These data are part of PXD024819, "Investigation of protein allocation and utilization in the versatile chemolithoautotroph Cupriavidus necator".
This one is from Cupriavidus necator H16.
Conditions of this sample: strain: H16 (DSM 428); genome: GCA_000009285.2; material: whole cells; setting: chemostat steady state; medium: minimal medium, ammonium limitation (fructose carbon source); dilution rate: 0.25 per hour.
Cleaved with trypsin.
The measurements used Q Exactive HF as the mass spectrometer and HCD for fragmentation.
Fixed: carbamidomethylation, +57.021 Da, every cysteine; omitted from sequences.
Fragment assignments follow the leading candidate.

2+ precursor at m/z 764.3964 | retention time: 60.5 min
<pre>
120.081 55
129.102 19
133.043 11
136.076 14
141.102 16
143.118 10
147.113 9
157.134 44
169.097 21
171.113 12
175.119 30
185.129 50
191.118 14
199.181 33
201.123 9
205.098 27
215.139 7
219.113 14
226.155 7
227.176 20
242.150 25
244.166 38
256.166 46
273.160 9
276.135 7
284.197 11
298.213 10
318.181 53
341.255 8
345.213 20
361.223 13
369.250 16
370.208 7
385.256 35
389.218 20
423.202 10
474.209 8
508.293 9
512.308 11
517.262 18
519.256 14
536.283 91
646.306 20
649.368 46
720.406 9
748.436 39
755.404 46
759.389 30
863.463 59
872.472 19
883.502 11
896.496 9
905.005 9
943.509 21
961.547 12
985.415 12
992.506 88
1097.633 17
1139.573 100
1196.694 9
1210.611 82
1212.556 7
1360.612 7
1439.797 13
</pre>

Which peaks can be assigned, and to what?
y1 +R 175.119
y5 649.368
y6 +V 748.436
y7 +D 863.463
y9 +FE 1139.573
y10 +A 1210.611
b2 +FG 205.098
b3 +I 318.181
b4 +A 389.218
b5 +F 536.283
b9 992.506
y4-NH3 519.256
a4 361.223
a5 508.293
GI-CO internal 143.118
IA-CO internal 157.134
GI internal 171.113
IA internal 185.129
AF-CO internal 191.118
AF internal 219.113
GIA internal 242.150
imm. F 120.081
imm. Y 136.076

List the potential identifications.
FGIAFEDVLPTYR
Match confidence: 99%

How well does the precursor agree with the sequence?
That is an error of +0.9 ppm, since the calculated m/z is 764.3957.

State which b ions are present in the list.
b2, b3, b4, b5 and b9.

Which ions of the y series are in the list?
y1, y5, y6, y7, y9 and y10.

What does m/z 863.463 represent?
m/z: 863.463 | Ion: y7 | Description: the last 7 residues (DVLPTYR), charge 1+